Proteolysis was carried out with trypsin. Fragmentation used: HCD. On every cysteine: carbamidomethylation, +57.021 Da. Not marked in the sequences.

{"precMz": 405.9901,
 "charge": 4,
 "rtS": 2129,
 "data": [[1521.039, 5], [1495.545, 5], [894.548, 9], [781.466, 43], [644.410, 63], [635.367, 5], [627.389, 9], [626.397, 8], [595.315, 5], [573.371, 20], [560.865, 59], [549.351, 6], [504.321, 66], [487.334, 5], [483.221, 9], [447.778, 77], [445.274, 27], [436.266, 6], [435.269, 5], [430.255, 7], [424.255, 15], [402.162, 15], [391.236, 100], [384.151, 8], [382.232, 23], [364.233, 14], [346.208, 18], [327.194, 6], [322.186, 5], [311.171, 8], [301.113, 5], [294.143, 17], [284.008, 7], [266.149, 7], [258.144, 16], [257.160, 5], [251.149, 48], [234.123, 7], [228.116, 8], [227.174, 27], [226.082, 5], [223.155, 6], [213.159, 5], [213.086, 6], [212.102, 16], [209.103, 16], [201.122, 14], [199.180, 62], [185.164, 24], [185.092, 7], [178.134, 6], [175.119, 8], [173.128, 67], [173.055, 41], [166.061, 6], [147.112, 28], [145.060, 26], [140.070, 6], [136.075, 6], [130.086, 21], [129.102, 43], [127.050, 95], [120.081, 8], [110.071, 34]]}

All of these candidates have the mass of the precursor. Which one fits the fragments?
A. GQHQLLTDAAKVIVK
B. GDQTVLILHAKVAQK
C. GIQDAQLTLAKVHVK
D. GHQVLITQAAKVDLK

Choose B, GDQTVLILHAKVAQK. A count of matched b and y ions gives 1 for A, 14 for B, 1 for C and 1 for D.

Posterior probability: 99%
Fragment annotation: immonium H = 110.071 | y1-H2O = 129.102 | y1-NH3 = 130.086 | a2 = 145.060 | y1 = 147.112 | b2 = 173.055 | int TV-CO = 173.128 | int VL-CO = 185.164 | int LI-CO = 199.180 | int TV = 201.122 | int HA = 209.103 | int VL = 213.159 | int LH-CO = 223.155 | int LI = 227.174 | int LH = 251.149 | y2-H2O = 257.160 | y2-NH3 = 258.144 | b3 = 301.113 | int LHA = 322.186 | y3 = 346.208 | int ILH = 364.233 | b4-H2O = 384.151 | y7++ = 391.236 | b4 = 402.162 | int ILHA = 435.269 | int HAKV = 436.266 | y4 = 445.274 | y8++ = 447.778 | b5-H2O = 483.221 | y9++ = 504.321 | y10++ = 560.865 | y5 = 573.371 | y6 = 644.410 | y7 = 781.466 | y8 = 894.548